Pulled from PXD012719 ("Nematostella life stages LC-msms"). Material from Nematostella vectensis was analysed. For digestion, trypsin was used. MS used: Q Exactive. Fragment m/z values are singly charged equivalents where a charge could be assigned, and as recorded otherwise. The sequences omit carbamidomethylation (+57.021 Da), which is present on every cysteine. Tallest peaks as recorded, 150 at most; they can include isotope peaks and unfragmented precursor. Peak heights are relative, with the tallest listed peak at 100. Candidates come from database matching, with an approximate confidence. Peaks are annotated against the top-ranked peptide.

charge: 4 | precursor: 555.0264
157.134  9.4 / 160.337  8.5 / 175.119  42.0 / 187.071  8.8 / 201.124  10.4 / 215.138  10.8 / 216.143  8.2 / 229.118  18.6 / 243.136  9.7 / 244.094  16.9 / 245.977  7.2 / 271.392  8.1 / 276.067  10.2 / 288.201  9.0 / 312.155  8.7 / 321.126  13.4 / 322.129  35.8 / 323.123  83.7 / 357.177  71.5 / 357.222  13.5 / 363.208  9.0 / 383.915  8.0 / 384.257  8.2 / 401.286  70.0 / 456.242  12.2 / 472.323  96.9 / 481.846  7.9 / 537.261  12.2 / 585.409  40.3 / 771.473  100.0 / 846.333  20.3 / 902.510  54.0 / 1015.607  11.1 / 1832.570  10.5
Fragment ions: y1 at 175.119 | internal GE at 187.071 | a2 at 201.124 | b2 at 229.118 | internal DQ at 244.094 | internal CD at 276.067 | y2 at 288.201 | b3 at 357.177 | y3-NH3 at 384.257 | y3 at 401.286 | b4 at 456.242 | y4 at 472.323 | y5 at 585.409 | y7 at 771.473 | b7 at 846.333 | y8 at 902.510 | y9 at 1015.607
Best hit: VEQVCDDLDQLMGELALLR (very high, 99%)
Molecular formula: C93H157N25O33S2; Precursor error: -2.3 ppm; Bonds covered: 12 of 18; Protein match: Vinculin (NEMVEDRAFT_v1g245872, A7SKI3); Position in protein: 317-335; Organism: Nematostella vectensis; Stretches of unproven order: V1-E2, C5-D7, L8-Q10, G13-E14